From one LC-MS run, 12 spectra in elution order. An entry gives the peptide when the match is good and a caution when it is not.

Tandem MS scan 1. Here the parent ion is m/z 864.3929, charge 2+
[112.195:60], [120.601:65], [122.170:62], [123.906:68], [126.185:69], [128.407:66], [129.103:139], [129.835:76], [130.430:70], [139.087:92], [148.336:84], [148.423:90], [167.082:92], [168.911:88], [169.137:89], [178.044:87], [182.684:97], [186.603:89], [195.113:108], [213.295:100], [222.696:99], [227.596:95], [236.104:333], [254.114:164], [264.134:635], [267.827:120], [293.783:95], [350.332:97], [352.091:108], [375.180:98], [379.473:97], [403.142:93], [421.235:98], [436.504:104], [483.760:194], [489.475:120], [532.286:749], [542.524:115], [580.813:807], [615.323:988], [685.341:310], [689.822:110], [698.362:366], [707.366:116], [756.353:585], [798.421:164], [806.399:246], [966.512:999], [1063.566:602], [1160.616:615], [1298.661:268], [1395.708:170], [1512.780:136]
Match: SEPSS[Phospho]PPPAIASHSQR (prob. 90%)
PTMs: phosphorylation on S5 | Calculated monoisotopic mass: 1726.7676 Da | Mass error: +2.1 ppm | Share of listed intensity explained: 55% | Protein: Transcription factor SOX-3 (Sox3, P53784) | Position in protein: 305-320 | Taxon: Mus musculus
Identified fragments:
y(6)	685.341
y(7)	798.421
y(9)	966.512
y(9)^2	483.760
y(10)	1063.566
y(10)^2	532.286
y(11)	1160.616
y(11)^2	580.813
y(14)^2	756.353
y(12)-H3PO4^2	615.323
y(14)-H3PO4^2	707.366
internal PP	195.113
internal PSS[Phospho]	352.091

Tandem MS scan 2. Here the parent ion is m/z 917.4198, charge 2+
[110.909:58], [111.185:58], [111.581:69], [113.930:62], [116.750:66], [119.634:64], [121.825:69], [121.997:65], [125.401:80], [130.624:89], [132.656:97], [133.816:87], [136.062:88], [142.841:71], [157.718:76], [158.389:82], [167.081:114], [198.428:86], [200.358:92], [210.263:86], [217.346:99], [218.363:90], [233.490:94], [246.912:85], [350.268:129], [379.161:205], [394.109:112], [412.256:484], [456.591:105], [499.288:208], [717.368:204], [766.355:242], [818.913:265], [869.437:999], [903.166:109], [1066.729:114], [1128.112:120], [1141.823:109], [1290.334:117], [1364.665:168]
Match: SSQPS[Phospho]PTTVPASDSPPAK (prob. 45%); or SSQPSPT[Phospho]TVPASDSPPAK (prob. 5%); or SSQPSPTT[Phospho]VPASDSPPAK (prob. 5%)
Identified fragments (top candidate):
y(4)	412.256
y(5)	499.288
y(9)	869.437
y(15)^2	766.355
y(15)-H3PO4^2	717.368

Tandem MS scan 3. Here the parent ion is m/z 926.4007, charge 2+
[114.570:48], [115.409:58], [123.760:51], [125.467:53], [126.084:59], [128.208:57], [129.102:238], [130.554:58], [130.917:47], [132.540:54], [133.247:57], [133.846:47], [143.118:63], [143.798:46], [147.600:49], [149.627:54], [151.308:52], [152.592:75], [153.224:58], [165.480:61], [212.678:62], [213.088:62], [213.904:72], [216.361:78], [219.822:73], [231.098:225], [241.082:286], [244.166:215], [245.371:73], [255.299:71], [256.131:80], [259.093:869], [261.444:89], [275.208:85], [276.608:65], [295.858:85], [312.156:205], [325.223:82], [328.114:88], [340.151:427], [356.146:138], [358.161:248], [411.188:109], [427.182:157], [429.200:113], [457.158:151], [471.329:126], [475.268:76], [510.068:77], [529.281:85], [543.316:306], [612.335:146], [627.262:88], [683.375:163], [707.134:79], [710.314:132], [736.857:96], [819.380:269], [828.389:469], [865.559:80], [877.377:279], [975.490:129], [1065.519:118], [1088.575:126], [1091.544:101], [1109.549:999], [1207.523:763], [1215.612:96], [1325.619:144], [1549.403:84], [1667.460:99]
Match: EEVASEPEEAAS[Phospho]PTTPK (prob. 95%)
PTMs: phosphorylation on S12 | Calculated monoisotopic mass: 1850.7823 Da | Mass error: +2.5 ppm | Share of listed intensity explained: 54% | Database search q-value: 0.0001 | Protein: Nucleolar protein 56 (Nop56, Q9D6Z1) | Position in protein: 532-548 | Taxon: Mus musculus
Identified fragments:
y(2)	244.166
y(5)	543.316
y(6)	710.314
y(11)	1207.523
b(2)	259.093
b(3)	358.161
b(4)	429.200
y(1)-H2O	129.102
y(6)-H3PO4	612.335
y(7)-H3PO4	683.375
y(11)-H3PO4	1109.549
y(13)-H3PO4	1325.619
b(2)-H2O	241.082
b(3)-H2O	340.151
b(4)-H2O	411.188
b(6)-H2O	627.262
a(2)	231.098
internal EPE	356.146
internal PEEA	427.182

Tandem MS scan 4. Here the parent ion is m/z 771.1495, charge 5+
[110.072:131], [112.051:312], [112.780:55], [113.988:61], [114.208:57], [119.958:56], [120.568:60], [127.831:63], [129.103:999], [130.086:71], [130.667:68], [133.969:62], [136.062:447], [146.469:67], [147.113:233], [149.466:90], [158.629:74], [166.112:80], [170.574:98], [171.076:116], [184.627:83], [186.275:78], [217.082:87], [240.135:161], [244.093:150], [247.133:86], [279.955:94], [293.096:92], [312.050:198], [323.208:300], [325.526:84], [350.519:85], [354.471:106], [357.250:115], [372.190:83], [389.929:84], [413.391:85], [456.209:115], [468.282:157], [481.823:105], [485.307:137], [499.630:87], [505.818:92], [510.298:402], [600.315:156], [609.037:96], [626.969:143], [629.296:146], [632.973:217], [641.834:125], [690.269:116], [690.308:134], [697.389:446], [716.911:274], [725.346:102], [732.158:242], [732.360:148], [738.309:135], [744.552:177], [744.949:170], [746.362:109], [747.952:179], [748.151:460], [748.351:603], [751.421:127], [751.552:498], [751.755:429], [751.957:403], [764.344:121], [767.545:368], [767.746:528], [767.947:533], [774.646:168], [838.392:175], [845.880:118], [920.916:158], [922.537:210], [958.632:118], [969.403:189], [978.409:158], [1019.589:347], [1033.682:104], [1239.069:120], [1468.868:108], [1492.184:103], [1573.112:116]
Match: ESEKS[Phospho]LENETLNKEEDC[Carbamidomethyl]HS[Phospho]PTSKPPKPDQPLK (prob. 65%); or ESEKSLENET[Phospho]LNKEEDC[Carbamidomethyl]HS[Phospho]PTSKPPKPDQPLK (prob. 10%); or ES[Phospho]EKSLENETLNKEEDC[Carbamidomethyl]HS[Phospho]PTSKPPKPDQPLK (prob. 5%)
Protein: Eukaryotic translation initiation factor 4B (Eif4b, Q8BGD9) | Position in protein: 441-472 | Taxon: Mus musculus
Identified fragments (top candidate):
y(1)	147.113
y(3)	357.250
y(4)	485.307
y(6)	697.389
y(8)	922.537
y(9)	1019.589
y(9)^2	510.298
y(13)^2	716.911
y(16)^3	632.973
b(2)	217.082
b(16)^2	978.409
y(1)-H2O	129.103
y(1)-NH3	130.086
y(4)-NH3	468.282
y(14)-H3PO4^2	751.421
b(4)-H2O	456.209
b(16)-H2O^2	969.403
precursor-H3PO4^5	751.552
precursor-H2O^5	767.545
precursor-NH3^5	767.746
internal KPP	323.208
internal NKE	372.190
H immonium	110.072
precursor-H3PO4^5 isotope	751.755
precursor-H3PO4^5 2nd isotope	751.957
precursor-NH3^5 isotope	767.947

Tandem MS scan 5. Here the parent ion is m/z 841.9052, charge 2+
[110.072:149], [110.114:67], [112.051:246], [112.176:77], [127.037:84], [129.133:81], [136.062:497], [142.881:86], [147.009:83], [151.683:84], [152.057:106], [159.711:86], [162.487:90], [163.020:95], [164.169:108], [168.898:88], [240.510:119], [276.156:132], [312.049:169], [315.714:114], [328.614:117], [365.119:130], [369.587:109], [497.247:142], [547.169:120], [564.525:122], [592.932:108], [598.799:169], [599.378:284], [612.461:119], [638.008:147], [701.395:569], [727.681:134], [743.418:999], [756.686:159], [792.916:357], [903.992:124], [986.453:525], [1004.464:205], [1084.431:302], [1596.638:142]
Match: S[Phospho]RSTTELNDPLIEK (prob. 40%); or SRS[Phospho]TTELNDPLIEK (prob. 5%); or SRSTT[Phospho]ELNDPLIEK (prob. 5%); or SRST[Phospho]TELNDPLIEK (prob. 5%)
Identified fragments (top candidate):
y(2)	276.156
y(5)	599.378
b(9)	1084.431
b(9)-H3PO4	986.453
b(11)-H3PO4^2	598.799
precursor-H3PO4^2	792.916

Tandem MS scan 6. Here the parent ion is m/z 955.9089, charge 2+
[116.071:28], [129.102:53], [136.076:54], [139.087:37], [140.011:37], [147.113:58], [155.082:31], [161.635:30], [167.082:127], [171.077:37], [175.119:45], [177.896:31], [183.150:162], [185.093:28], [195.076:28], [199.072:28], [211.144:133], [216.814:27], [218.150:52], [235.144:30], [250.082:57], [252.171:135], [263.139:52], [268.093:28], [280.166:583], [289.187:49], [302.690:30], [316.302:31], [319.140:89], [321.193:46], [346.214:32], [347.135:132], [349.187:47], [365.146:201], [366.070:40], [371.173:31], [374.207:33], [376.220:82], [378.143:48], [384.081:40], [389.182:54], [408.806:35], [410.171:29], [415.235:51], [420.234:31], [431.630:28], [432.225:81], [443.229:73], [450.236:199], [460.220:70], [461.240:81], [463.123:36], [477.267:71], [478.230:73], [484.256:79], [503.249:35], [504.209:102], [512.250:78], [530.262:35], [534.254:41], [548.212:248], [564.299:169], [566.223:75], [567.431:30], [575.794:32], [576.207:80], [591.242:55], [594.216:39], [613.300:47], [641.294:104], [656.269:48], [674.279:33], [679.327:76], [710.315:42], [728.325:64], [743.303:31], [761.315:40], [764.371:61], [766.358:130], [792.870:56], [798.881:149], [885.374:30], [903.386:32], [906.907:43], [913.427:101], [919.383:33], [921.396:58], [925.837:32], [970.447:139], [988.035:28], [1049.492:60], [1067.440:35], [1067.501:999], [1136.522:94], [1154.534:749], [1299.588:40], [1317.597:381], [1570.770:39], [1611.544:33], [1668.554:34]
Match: ESS[Phospho]PLYSPGFSDSTSAAK (prob. 95%)
PTMs: phosphorylation on S3 | Calculated monoisotopic mass: 1909.7983 Da | Mass error: +2.6 ppm | Share of listed intensity explained: 55% | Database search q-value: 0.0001 | Protein: Microtubule-associated protein 1B (Map1b, P14873) | Position in protein: 1787-1804 | Taxon: Mus musculus
Identified fragments:
y(1)	147.113
y(2)	218.150
y(3)	289.187
y(4)	376.220
y(5)	477.267
y(6)	564.299
y(7)	679.327
y(8)	766.358
y(9)	913.427
y(10)	970.447
y(11)	1067.501
y(11)^2	534.254
y(12)	1154.534
y(13)	1317.597
y(15)^2	764.371
b(3)	384.081
b(5)	594.216
y(1)-H2O	129.102
y(11)-H2O	1049.492
y(12)-H2O	1136.522
y(13)-H2O	1299.588
y(16)-H3PO4^2	798.881
b(2)-H2O	199.072
b(3)-H2O	366.070
b(4)-H2O	463.123
b(5)-H2O	576.207
a(5)	566.223
internal PG	155.082
internal SP-H2O	167.082
internal PL-CO	183.150
internal SP	185.093
internal PL	211.144
internal PLY	374.207
internal S[Phospho]PL	378.143
internal SPGF	389.182
internal PLYS	461.240
internal PGFSD	504.209
internal PGFSDS	591.242
Y immonium	136.076

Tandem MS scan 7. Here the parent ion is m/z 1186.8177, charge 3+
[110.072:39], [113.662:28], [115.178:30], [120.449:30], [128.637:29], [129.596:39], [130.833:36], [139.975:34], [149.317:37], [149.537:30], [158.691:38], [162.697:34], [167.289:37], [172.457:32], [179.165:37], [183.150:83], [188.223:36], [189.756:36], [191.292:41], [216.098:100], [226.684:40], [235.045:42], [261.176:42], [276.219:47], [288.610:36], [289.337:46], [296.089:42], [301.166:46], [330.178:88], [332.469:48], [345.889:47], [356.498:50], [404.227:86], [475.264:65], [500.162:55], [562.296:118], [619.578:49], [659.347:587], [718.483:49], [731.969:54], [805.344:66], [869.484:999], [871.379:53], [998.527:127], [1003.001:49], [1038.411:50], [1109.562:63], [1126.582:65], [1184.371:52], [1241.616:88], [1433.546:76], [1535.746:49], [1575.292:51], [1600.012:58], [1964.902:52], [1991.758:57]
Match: SQSELDDQHDYDSVAS[Phospho]DEDTDQEPLPSAGATR (prob. 45%); or SQSELDDQHDYDS[Phospho]VASDEDTDQEPLPSAGATR (prob. 30%); or SQSELDDQHDYDSVASDEDT[Phospho]DQEPLPSAGATR (prob. 5%); or SQS[Phospho]ELDDQHDYDSVASDEDTDQEPLPSAGATR (prob. 5%)
Protein: ARF GTPase-activating protein GIT1 (Git1, Q68FF6) | Position in protein: 382-413 | Taxon: Mus musculus
Identified fragments (top candidate):
y(4)	404.227
y(5)	475.264
y(6)	562.296
y(7)	659.347
y(7)^2	330.178
y(9)	869.484
y(10)	998.527
y(11)	1126.582
y(12)	1241.616
b(2)	216.098
b(12)	1433.546
y(11)-NH3	1109.562
H immonium	110.072

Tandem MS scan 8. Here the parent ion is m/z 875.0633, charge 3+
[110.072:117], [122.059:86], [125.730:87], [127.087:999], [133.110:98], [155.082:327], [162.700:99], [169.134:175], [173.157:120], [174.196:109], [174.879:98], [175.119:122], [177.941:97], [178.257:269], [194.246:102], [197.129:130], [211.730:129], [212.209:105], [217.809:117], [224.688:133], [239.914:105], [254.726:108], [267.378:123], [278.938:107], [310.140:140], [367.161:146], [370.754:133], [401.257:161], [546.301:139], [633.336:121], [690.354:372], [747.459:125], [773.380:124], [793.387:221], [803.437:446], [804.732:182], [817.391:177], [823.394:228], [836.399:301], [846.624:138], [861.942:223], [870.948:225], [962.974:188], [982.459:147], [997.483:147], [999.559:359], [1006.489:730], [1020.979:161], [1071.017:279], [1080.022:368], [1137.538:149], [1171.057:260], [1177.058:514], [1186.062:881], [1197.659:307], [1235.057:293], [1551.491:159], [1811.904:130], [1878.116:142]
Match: GPPDFSS[Phospho]DEEREPTPVLGSGASVGR (prob. 85%); or GPPDFSSDEEREPT[Phospho]PVLGSGASVGR (prob. 10%); or GPPDFS[Phospho]SDEEREPTPVLGSGASVGR (prob. 5%)
PTMs: phosphorylation on S7 | Calculated monoisotopic mass: 2622.1599 Da | Mass error: +3.1 ppm | Share of listed intensity explained: 54% | Protein: Lamina-associated polypeptide 2, isoforms alpha/zeta (Tmpo, Q61033) | Position in protein: 61-85 | Taxon: Mus musculus
Identified fragments (top candidate):
y(1)	175.119
y(6)	546.301
y(7)	633.336
y(8)	690.354
y(9)	803.437
y(11)	999.559
y(13)	1197.659
y(17)^2	870.948
y(23)^2	1235.057
b(2)	155.082
b(4)	367.161
y(17)-H2O^2	861.942
y(19)-H3PO4^2	962.974
y(20)-H3PO4^2	1006.489
y(21)-H3PO4^2	1080.022
y(22)-H3PO4^2	1137.538
y(23)-H3PO4^2	1186.062
a(2)	127.087
internal PV-CO	169.134
internal PV	197.129
internal PPD	310.140

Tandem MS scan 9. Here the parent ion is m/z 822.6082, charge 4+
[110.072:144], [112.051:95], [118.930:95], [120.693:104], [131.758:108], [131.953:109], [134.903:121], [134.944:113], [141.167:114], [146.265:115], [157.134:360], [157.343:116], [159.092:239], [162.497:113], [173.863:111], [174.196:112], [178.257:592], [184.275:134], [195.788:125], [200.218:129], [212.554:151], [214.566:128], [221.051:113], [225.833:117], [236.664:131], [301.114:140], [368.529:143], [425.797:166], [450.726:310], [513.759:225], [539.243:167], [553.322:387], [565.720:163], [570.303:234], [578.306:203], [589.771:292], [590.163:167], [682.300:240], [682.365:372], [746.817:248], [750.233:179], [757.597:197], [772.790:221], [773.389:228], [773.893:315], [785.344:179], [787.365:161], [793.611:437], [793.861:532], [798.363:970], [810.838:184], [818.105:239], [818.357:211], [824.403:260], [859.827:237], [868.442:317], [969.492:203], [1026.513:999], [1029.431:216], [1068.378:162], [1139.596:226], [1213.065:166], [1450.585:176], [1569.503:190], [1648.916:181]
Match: ALQQHQHGYDS[Phospho]DEEVDSELGTWEHQLR (prob. 85%)
PTMs: phosphorylation on S11 | Calculated monoisotopic mass: 3286.3953 Da | Mass error: +2.6 ppm | Share of listed intensity explained: 37% | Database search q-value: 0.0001 | Protein: SURP and G-patch domain-containing protein 1 (Sugp1, Q8CH02) | Position in protein: 473-499 | Taxon: Mus musculus
Identified fragments:
y(4)	553.322
y(5)	682.365
y(6)	868.442
y(7)	969.492
y(8)	1026.513
y(8)^2	513.759
y(9)	1139.596
y(9)^2	570.303
b(5)	578.306
b(8)^2	450.726
b(10)^2	589.771
b(14)^2	859.827
b(14)-H3PO4^2	810.838
a(2)	157.134
precursor-H2O^4	818.105
precursor-NH3^4	818.357
H immonium	110.072
W immonium	159.092

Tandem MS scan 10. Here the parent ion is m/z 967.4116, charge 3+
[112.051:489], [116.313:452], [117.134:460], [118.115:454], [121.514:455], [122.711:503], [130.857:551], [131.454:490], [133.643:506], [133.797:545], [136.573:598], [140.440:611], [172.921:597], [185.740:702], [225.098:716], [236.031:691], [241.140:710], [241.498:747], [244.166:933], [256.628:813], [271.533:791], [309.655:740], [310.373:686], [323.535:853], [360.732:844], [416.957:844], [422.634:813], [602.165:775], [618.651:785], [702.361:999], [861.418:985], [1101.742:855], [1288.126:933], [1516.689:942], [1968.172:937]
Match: no peptide assigned

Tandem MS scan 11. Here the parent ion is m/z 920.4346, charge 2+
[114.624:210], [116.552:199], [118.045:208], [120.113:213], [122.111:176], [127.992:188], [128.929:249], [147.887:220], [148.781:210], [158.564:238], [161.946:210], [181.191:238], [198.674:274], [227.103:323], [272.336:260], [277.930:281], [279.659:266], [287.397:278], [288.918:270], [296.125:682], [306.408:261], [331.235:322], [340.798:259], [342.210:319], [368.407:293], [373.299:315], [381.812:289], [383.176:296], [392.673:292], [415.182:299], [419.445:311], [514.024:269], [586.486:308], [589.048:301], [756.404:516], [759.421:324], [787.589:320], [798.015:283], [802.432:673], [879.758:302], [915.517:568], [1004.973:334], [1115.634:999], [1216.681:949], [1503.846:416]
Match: ETS[Phospho]PETSLIQDEVALK (prob. 90%)
PTMs: phosphorylation on S3 | Calculated monoisotopic mass: 1838.8551 Da | Mass error: -0.2 ppm | Share of listed intensity explained: 29% | Protein: Microtubule-associated protein 2 (Map2, P20357) | Position in protein: 1159-1174 | Taxon: Mus musculus
Identified fragments:
y(3)	331.235
y(7)	802.432
y(8)	915.517
y(10)	1115.634
y(11)	1216.681
y(14)-H3PO4^2	756.404
internal PETS	415.182

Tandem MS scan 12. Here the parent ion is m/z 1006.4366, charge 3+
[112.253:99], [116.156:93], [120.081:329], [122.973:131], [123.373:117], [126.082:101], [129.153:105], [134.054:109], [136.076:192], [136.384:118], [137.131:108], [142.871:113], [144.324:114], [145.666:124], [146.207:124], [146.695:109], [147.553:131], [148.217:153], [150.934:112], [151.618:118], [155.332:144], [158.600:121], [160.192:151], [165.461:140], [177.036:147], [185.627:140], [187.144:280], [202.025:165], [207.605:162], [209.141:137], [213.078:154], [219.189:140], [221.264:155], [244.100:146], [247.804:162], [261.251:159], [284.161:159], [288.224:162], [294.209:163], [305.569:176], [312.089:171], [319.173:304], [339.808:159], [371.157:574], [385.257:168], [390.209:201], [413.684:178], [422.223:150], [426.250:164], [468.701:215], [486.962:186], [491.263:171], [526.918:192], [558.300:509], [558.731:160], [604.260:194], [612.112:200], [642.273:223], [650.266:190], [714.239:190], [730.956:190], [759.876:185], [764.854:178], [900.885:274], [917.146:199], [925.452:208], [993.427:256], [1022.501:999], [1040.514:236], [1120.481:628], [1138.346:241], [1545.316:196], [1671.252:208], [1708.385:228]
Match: TISIDENMEPSPTGDFYPSPNS[Phospho]PAAGSR (prob. 75%); or TISIDENMEPSPTGDFYPS[Phospho]PNSPAAGSR (prob. 15%)
Identified fragments (top candidate):
y(3)	319.173
y(4)	390.209
y(6)	558.300
y(9)^2	468.701
y(11)	1120.481
y(12)^2	642.273
y(17)^2	900.885
y(10)-H3PO4	925.452
y(11)-H3PO4	1022.501
b(3)-H2O	284.161
a(2)	187.144
internal PTGD	371.157
F immonium	120.081
Y immonium	136.076

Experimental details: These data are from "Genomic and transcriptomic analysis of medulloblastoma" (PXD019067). The origin of the sample is Mus musculus. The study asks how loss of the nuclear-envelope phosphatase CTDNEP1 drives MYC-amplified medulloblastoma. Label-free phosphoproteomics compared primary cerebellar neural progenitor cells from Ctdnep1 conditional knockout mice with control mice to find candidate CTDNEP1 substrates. Proteolysis: trypsin. These spectra were measured on LTQ Orbitrap Elite.